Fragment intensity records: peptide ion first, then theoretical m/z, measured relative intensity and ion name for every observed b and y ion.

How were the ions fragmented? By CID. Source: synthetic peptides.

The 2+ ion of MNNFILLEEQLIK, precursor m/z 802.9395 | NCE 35
1. 1473.831 , 1 <y12>
2. 1458.766 , 18 <b12>
3. 1359.788 , 8 <y11>
4. 1345.682 , 9 <b11>
5. 1245.745 , 11 <y10>
6. 1232.598 , 6 <b10>
7. 1104.539 , 6 <b9>
8. 1098.677 , 50 <y9>
9. 985.593 , 100 <y8>
10. 975.497 , 8 <b8>
11. 872.509 , 62 <y7>
12. 846.454 , 11 <b7>
13. 759.425 , 57 <y6>
14. 737.419 , 1 <y12++>
15. 733.370 , 14 <b6>
16. 680.398 , 1 <y11++>
17. 630.382 , 25 <y5>
18. 623.376 , 1 <y10++>
19. 620.286 , 22 <b5>
20. 507.202 , 19 <b4>
21. 501.340 , 11 <y4>
22. 493.300 , 1 <y8++>
23. 436.758 , 1 <y7++>
24. 380.216 , 1 <y6++>
25. 373.281 , 6 <y3>
26. 360.134 , 7 <b3>
27. 260.197 , 4 <y2>
28. 246.091 , 4 <b2>

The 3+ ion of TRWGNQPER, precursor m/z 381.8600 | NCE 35
1. 969.454 , 1 <b8>
2. 743.358 , 4 <b6>
3. 643.316 , 1 <y5>
4. 615.300 , 4 <b5>
5. 529.273 , 4 <y4>
6. 521.763 , 2 <y8++>
7. 501.257 , 6 <b4>
8. 485.230 , 5 <b8++>
9. 444.235 , 8 <b3>
10. 443.712 , 10 <y7++>
11. 420.709 , 2 <b7++>
12. 401.214 , 100 <y3>
13. 372.183 , 48 <b6++>
14. 350.672 , 3 <y6++>
15. 322.162 , 3 <y5++>
16. 308.154 , 8 <b5++>
17. 304.162 , 7 <y2>
18. 265.140 , 3 <y4++>
19. 258.156 , 8 <b2>
20. 251.132 , 1 <b4++>
21. 201.111 , 18 <y3++>
22. 175.119 , 7 <y1>
23. 152.584 , 1 <y2++>

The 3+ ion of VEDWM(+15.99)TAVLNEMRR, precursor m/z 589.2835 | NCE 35
1. 1089.583 , 1 <y9>
2. 988.536 , 1 <y8>
3. 948.413 , 1 <b8>
4. 917.499 , 1 <y7>
5. 849.345 , 1 <b7>
6. 833.887 , 23 <y13++>
7. 818.430 , 2 <y6>
8. 796.366 , 2 <b13++>
9. 769.366 , 100 <y12++>
10. 711.853 , 13 <y11++>
11. 705.346 , 1 <y5>
12. 677.260 , 2 <b5>
13. 618.813 , 11 <y10++>
14. 591.303 , 1 <y4>
15. 545.295 , 7 <y9++>
16. 530.225 , 3 <b4>
17. 462.261 , 1 <y3>
18. 459.253 , 3 <y7++>
19. 409.719 , 1 <y6++>
20. 353.177 , 1 <y5++>
21. 344.145 , 3 <b3>
22. 331.220 , 1 <y2>
23. 296.155 , 1 <y4++>
24. 229.118 , 7 <b2>
25. 175.119 , 1 <y1>
26. 166.114 , 1 <y2++>

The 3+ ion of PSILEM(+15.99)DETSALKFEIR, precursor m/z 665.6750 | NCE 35
1. 1455.715 , 1 <y12>
2. 1431.704 , 1 <b13>
3. 1308.679 , 1 <y11>
4. 1303.609 , 4 <b12>
5. 1193.652 , 2 <y10>
6. 1190.525 , 3 <b11>
7. 1119.487 , 4 <b10>
8. 1064.610 , 3 <y9>
9. 1032.455 , 2 <b9>
10. 963.562 , 5 <y8>
11. 949.482 , 57 <y16++>
12. 931.408 , 4 <b8>
13. 910.953 , 3 <b16++>
14. 905.966 , 81 <y15++>
15. 876.530 , 4 <y7>
16. 854.411 , 24 <b15++>
17. 849.424 , 100 <y14++>
18. 805.493 , 7 <y6>
19. 802.365 , 9 <b7>
20. 792.882 , 67 <y13++>
21. 728.361 , 29 <y12++>
22. 716.355 , 1 <b13++>
23. 692.409 , 12 <y5>
24. 687.338 , 3 <b6>
25. 654.843 , 9 <y11++>
26. 597.330 , 12 <y10++>
27. 564.314 , 22 <y4>
28. 540.303 , 7 <b5>
29. 532.809 , 9 <y9++>
30. 482.285 , 6 <y8++>
31. 438.769 , 3 <y7++>
32. 417.246 , 3 <y3>
33. 411.260 , 8 <b4>
34. 403.250 , 1 <y6++>
35. 346.708 , 2 <y5++>
36. 298.176 , 10 <b3>
37. 288.203 , 24 <y2>
38. 185.092 , 1 <b2>

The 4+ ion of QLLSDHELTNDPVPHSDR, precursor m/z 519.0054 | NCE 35
1. 1266.596 , 1 <b11>
2. 1250.612 , 1 <y11>
3. 1151.569 , 1 <b10>
4. 1137.528 , 1 <y10>
5. 1037.526 , 1 <b9>
6. 936.479 , 1 <b8>
7. 922.438 , 1 <y8>
8. 916.432 , 1 <y16++>
9. 892.434 , 1 <b16++>
10. 823.394 , 1 <b7>
11. 816.374 , 1 <y14++>
12. 807.411 , 2 <y7>
13. 780.389 , 1 <b14++>
14. 758.861 , 1 <y13++>
15. 731.862 , 2 <b13++>
16. 710.358 , 1 <y6>
17. 694.352 , 1 <b6>
18. 690.331 , 1 <y12++>
19. 682.328 , 3 <b12++>
20. 633.802 , 23 <b11++>
21. 625.810 , 23 <y11++>
22. 611.290 , 43 <y16+++>
23. 611.290 , 43 <y5>
24. 595.292 , 1 <b16+++>
25. 576.288 , 1 <b10++>
26. 569.268 , 6 <y10++>
27. 566.281 , 1 <b15+++>
28. 557.293 , 1 <b5>
29. 519.267 , 1 <b9++>
30. 518.744 , 1 <y9++>
31. 514.237 , 1 <y4>
32. 506.243 , 4 <y13+++>
33. 461.723 , 6 <y8++>
34. 460.557 , 3 <y12+++>
35. 442.266 , 1 <b4>
36. 412.201 , 2 <b7++>
37. 404.209 , 100 <y7++>
38. 379.848 , 2 <y10+++>
39. 377.178 , 2 <y3>
40. 355.234 , 1 <b3>
41. 346.165 , 1 <y9+++>
42. 308.151 , 1 <y8+++>
43. 306.148 , 29 <y5++>
44. 290.146 , 1 <y2>
45. 269.808 , 1 <y7+++>
46. 257.622 , 1 <y4++>
47. 242.150 , 1 <b2>
48. 237.458 , 1 <y6+++>
49. 204.435 , 1 <y5+++>
50. 189.093 , 1 <y3++>
51. 175.119 , 1 <y1>
52. 172.084 , 1 <y4+++>

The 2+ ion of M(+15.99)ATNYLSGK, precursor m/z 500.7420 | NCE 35
1. 854.371 , 11 <b8>
2. 853.441 , 18 <y8>
3. 797.350 , 10 <b7>
4. 782.404 , 100 <y7>
5. 710.318 , 18 <b6>
6. 681.357 , 45 <y6>
7. 597.234 , 14 <b5>
8. 567.314 , 17 <y5>
9. 434.170 , 7 <b4>
10. 427.224 , 2 <y8++>
11. 404.250 , 26 <y4>
12. 391.706 , 4 <y7++>
13. 341.182 , 1 <y6++>
14. 320.127 , 9 <b3>
15. 291.166 , 55 <y3>
16. 284.160 , 1 <y5++>
17. 219.080 , 54 <b2>
18. 204.134 , 13 <y2>
19. 147.113 , 3 <y1>

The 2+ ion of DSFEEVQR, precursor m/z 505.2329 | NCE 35
1. 894.432 , 1 <y7>
2. 835.347 , 18 <b7>
3. 807.400 , 42 <y6>
4. 707.288 , 22 <b6>
5. 660.331 , 78 <y5>
6. 608.220 , 17 <b5>
7. 531.289 , 63 <y4>
8. 479.177 , 30 <b4>
9. 447.719 , 5 <y7++>
10. 404.203 , 100 <y6++>
11. 402.246 , 34 <y3>
12. 350.135 , 8 <b3>
13. 330.669 , 1 <y5++>
14. 303.178 , 31 <y2>
15. 266.148 , 1 <y4++>
16. 203.066 , 11 <b2>
17. 175.119 , 20 <y1>

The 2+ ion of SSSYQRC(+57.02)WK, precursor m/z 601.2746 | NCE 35
1. 1114.510 , 1 <y8>
2. 1055.436 , 46 <b8>
3. 1027.478 , 19 <y7>
4. 940.446 , 13 <y6>
5. 869.357 , 22 <b7>
6. 777.382 , 26 <y5>
7. 709.326 , 13 <b6>
8. 649.324 , 21 <y4>
9. 557.759 , 17 <y8++>
10. 553.225 , 2 <b5>
11. 528.222 , 3 <b8++>
12. 514.243 , 100 <y7++>
13. 493.223 , 12 <y3>
14. 470.727 , 23 <y6++>
15. 435.182 , 1 <b7++>
16. 425.167 , 2 <b4>
17. 389.195 , 4 <y5++>
18. 355.167 , 1 <b6++>
19. 333.192 , 8 <y2>
20. 325.166 , 1 <y4++>
21. 262.103 , 2 <b3>
22. 175.071 , 1 <b2>

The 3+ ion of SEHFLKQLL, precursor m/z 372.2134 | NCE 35
1. 898.551 , 1 <y7>
2. 870.447 , 1 <b7>
3. 761.492 , 1 <y6>
4. 742.388 , 1 <b6>
5. 614.424 , 7 <y5>
6. 614.293 , 7 <b5>
7. 514.300 , 4 <y8++>
8. 501.340 , 10 <y4>
9. 501.209 , 10 <b4>
10. 492.269 , 100 <b8++>
11. 449.779 , 5 <y7++>
12. 435.727 , 7 <b7++>
13. 381.250 , 2 <y6++>
14. 354.141 , 11 <b3>
15. 307.715 , 3 <y5++>
16. 307.650 , 3 <b5++>
17. 251.173 , 1 <y4++>
18. 251.108 , 1 <b4++>
19. 245.186 , 2 <y2>
20. 217.082 , 1 <b2>
21. 177.574 , 1 <b3++>
22. 132.102 , 15 <y1>

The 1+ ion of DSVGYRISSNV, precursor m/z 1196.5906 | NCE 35
1. 1081.564 , 100 <y10>
2. 1079.512 , 6 <b10>
3. 994.532 , 2 <y9>
4. 965.469 , 5 <b9>
5. 895.463 , 2 <y8>
6. 878.437 , 1 <b8>
7. 838.442 , 1 <y7>
8. 791.405 , 1 <b7>
9. 678.321 , 4 <b6>
10. 675.378 , 1 <y6>
11. 522.219 , 1 <b5>
12. 519.277 , 1 <y5>
13. 406.193 , 1 <y4>
14. 359.156 , 1 <b4>

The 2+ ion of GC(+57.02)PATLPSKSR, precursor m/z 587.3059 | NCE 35
1. 1116.583 , 1 <y10>
2. 999.493 , 1 <b10>
3. 956.552 , 41 <y9>
4. 912.461 , 5 <b9>
5. 859.500 , 6 <y8>
6. 788.462 , 29 <y7>
7. 784.366 , 3 <b8>
8. 697.334 , 4 <b7>
9. 687.415 , 32 <y6>
10. 600.281 , 9 <b6>
11. 574.331 , 100 <y5>
12. 500.250 , 7 <b10++>
13. 487.197 , 22 <b5>
14. 477.278 , 5 <y4>
15. 456.734 , 8 <b9++>
16. 430.253 , 4 <y8++>
17. 394.735 , 12 <y7++>
18. 390.246 , 2 <y3>
19. 386.149 , 22 <b4>
20. 344.211 , 6 <y6++>
21. 315.112 , 5 <b3>
22. 287.669 , 2 <y5++>
23. 262.151 , 8 <y2>
24. 218.059 , 21 <b2>
25. 175.119 , 7 <y1>

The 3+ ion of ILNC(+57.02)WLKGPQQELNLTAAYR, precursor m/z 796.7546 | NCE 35
1. 1588.844 , 1 <y14>
2. 1580.825 , 2 <b13>
3. 1467.741 , 2 <b12>
4. 1460.749 , 2 <y13>
5. 1403.728 , 1 <y12>
6. 1338.699 , 2 <b11>
7. 1306.675 , 2 <y11>
8. 1210.640 , 9 <b10>
9. 1178.616 , 14 <y10>
10. 1138.086 , 9 <y19++>
11. 1107.572 , 10 <b19++>
12. 1082.582 , 20 <b9>
13. 1081.544 , 100 <y18++>
14. 1050.558 , 25 <y9>
15. 1026.041 , 14 <b18++>
16. 1024.523 , 44 <y17++>
17. 990.522 , 8 <b17++>
18. 985.529 , 10 <b8>
19. 955.004 , 11 <b16++>
20. 944.507 , 57 <y16++>
21. 928.507 , 26 <b7>
22. 921.515 , 48 <y8>
23. 904.480 , 66 <b15++>
24. 851.468 , 55 <y15++>
25. 847.938 , 26 <b14++>
26. 808.431 , 82 <y7>
27. 800.412 , 7 <b6>
28. 790.916 , 2 <b13++>
29. 734.374 , 35 <b12++>
30. 702.367 , 12 <y12++>
31. 694.388 , 35 <y6>
32. 687.328 , 25 <b5>
33. 669.853 , 31 <b11++>
34. 605.824 , 7 <b10++>
35. 589.812 , 4 <y10++>
36. 581.304 , 77 <y5>
37. 541.794 , 2 <b9++>
38. 501.249 , 7 <b4>
39. 493.268 , 1 <b8++>
40. 480.257 , 33 <y4>
41. 461.261 , 9 <y8++>
42. 409.219 , 22 <y3>
43. 341.218 , 4 <b3>
44. 338.182 , 9 <y2>
45. 227.175 , 1 <b2>

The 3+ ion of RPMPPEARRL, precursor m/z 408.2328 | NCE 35
1. 1066.583 , 1 <y9>
2. 969.530 , 1 <y8>
3. 935.488 , 1 <b8>
4. 838.489 , 1 <y7>
5. 779.387 , 1 <b7>
6. 741.437 , 1 <y6>
7. 708.350 , 32 <b6>
8. 644.384 , 1 <y5>
9. 579.307 , 1 <b5>
10. 546.298 , 3 <b9++>
11. 533.795 , 18 <y9++>
12. 515.341 , 1 <y4>
13. 485.269 , 1 <y8++>
14. 482.254 , 1 <b4>
15. 468.248 , 1 <b8++>
16. 444.304 , 1 <y3>
17. 419.748 , 5 <y7++>
18. 385.202 , 10 <b3>
19. 354.679 , 2 <b6++>
20. 322.696 , 1 <y5++>
21. 290.157 , 1 <b5++>
22. 288.203 , 1 <y2>
23. 258.174 , 100 <y4++>
24. 254.161 , 4 <b2>
25. 241.631 , 1 <b4++>
26. 222.656 , 1 <y3++>
27. 193.104 , 2 <b3++>
28. 132.102 , 1 <y1>